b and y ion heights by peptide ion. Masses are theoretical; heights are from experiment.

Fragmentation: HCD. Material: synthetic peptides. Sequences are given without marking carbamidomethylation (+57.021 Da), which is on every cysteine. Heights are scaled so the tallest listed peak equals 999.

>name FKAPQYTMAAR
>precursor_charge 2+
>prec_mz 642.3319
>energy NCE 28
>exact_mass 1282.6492
      M/Z         I       ion
  175.119        29        y1
  246.156         6        y2
  276.171       354        b2
  317.193         7        y3
  347.208       341        b3
  420.705         9     y7^2+
  448.234        16        y4
  469.232       322     y8^2+
  504.750       165     y9^2+
  549.281        56        y5
  568.798       114    y10^2+
  572.319         5        b5
  712.345        96        y6
  840.403        59        y7
  937.456       999        y8
 1008.493       562        y9
 1109.545         5       b10
$$$$

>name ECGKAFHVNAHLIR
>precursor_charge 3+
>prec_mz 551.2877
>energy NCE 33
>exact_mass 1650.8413
      M/Z         I       ion
  175.119       442        y1
  269.677       130     y4^2+
  288.203        86        y2
  290.081       117        b2
  305.195        72     y5^2+
  362.217        95     y6^2+
  401.287       220        y3
  411.751       165     y7^2+
  415.684        37     b7^2+
  480.280       338     y8^2+
  522.240        39     b9^2+
  538.346       291        y4
  553.815       185     y9^2+
  589.333       304    y10^2+
  609.383       332        y5
  653.381       126    y11^2+
  681.891       536    y12^2+
  723.426       999        y6
  739.372        42    b13^2+
  761.907        70    y13^2+
  822.494       417        y7
  830.361        77        b7
  959.553       118        y8
 1106.622        31        y9
 1177.659        40       y10
$$$$

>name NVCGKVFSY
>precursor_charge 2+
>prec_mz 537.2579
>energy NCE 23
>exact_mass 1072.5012
      M/Z         I       ion
  182.081       163        y1
  214.119       310        b2
  269.113       158        y2
  374.149        99        b3
  416.182        20        y3
  430.702        90     y7^2+
  446.721        26     b8^2+
  480.236       101     y8^2+
  559.266        16        b5
  643.345        10        y5
  658.334        55        b6
  700.366       205        y6
  805.403       144        b7
  860.397       999        y7
  892.435       120        b8
  959.466        24        y8
$$$$